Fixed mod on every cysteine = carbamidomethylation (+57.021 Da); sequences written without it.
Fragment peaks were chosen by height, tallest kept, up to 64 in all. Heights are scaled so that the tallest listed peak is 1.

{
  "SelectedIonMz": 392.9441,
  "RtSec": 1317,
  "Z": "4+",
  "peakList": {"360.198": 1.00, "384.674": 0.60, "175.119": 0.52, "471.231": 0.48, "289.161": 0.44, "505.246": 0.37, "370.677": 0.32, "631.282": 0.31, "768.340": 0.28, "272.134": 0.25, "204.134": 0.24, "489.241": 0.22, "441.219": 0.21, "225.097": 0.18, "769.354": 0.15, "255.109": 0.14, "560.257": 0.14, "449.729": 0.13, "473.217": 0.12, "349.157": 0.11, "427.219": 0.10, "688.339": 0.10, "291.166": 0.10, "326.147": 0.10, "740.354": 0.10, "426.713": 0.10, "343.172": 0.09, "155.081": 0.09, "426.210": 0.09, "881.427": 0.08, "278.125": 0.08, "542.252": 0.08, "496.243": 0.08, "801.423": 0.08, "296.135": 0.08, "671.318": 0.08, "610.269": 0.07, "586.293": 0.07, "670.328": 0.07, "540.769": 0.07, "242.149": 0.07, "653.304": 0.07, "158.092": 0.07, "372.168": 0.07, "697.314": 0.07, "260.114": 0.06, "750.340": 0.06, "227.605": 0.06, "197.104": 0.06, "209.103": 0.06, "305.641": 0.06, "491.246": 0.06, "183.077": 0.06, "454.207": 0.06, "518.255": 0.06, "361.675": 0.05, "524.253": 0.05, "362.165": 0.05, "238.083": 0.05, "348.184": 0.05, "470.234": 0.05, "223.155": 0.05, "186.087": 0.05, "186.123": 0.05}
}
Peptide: ASHTYAHIQAEANR
Estimated probability: 0.99
Alternative assignments: nothing close
Mods: none | Chemical formula: C66H101N23O22 | Calculated mass: 1567.7492 Da | Intensity explained: 67% | Bond coverage: 9 of 13 | Protein's organism: Cupriavidus metallidurans | Residues whose order the peaks leave open: A1-H3, T4-A6
Assignments:
- 175.119: y1
- 289.161: y2
- 360.198: y3
- 489.241: y4
- 688.339: y6
- 801.423: y7
- 296.135: b3
- 631.282: b6
- 768.340: b7
- 384.674: b7++
- 881.427: b8
- 441.219: b8++
- 505.246: b9++
- 540.769: b10++
- 158.092: y1-NH3
- 272.134: y2-NH3
- 343.172: y3-NH3
- 471.231: y4-H2O
- 670.328: y6-H2O
- 740.354: y13-H2O++
- 278.125: b3-H2O
- 496.243: b9-H2O++
- 186.087: AN internal
- 197.104: SH-CO internal
- 209.103: AH internal
- 225.097: SH internal
- 242.149: IQ internal
- 326.147: SHT internal
- 372.168: YAH internal
- 473.217: HTYA internal

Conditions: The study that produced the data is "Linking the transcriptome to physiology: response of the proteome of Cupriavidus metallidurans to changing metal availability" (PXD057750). The sample material stems from Cupriavidus metallidurans CH34. Digest: trypsin. Instrument: Orbitrap Exploris 480 (fragmentation by HCD).